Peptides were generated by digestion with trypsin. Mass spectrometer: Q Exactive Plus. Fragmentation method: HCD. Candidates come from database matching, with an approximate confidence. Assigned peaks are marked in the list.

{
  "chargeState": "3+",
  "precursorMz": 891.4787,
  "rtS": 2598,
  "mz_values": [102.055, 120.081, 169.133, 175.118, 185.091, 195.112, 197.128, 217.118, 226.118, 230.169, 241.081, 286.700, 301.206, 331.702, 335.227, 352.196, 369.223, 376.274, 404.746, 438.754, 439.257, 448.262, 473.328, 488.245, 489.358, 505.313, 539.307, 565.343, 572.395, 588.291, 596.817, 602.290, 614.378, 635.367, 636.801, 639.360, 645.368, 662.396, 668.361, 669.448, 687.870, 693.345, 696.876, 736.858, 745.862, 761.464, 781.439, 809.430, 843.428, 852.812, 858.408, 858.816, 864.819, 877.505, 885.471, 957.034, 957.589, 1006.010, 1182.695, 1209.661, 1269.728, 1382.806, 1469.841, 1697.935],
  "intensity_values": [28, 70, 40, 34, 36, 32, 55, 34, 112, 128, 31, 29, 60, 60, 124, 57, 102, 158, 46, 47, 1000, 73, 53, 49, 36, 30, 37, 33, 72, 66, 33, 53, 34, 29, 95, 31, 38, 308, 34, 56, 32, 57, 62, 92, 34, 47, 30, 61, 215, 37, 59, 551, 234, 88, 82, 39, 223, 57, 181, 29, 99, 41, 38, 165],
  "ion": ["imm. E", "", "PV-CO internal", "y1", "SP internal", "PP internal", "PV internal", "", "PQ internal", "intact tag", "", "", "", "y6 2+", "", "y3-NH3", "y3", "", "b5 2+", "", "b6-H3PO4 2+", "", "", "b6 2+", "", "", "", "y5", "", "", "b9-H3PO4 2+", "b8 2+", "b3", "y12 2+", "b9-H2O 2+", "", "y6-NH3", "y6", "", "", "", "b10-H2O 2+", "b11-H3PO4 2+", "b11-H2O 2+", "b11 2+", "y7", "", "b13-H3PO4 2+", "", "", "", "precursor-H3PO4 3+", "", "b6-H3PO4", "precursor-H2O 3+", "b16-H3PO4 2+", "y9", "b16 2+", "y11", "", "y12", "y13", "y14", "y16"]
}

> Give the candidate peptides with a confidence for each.
(tmt)-VERPPS(ph)PMSISPQPVVPPVPPR
ID confidence: high
Also possible: none